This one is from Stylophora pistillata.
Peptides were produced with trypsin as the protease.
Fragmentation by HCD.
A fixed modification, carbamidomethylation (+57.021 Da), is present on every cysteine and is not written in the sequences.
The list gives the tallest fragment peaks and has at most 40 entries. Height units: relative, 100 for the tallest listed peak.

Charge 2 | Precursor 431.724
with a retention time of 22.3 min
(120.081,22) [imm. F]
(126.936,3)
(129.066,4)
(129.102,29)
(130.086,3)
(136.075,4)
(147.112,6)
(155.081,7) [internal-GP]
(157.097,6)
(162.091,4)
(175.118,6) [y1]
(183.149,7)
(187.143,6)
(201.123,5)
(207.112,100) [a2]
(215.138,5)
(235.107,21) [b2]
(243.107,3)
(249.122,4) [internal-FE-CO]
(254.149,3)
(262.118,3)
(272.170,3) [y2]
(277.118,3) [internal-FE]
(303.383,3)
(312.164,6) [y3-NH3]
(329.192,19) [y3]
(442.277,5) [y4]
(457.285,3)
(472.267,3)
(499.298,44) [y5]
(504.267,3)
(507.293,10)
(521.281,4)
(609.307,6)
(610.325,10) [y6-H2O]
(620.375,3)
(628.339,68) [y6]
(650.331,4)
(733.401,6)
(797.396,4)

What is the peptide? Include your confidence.
SFEGIGPR [firm, 99%]

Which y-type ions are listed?
y1, y2, y3, y4, y5 and y6.

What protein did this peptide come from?
PDZ domain-containing protein GIPC1 (Gipc1, A0A2B4SD12), residues 241 to 248.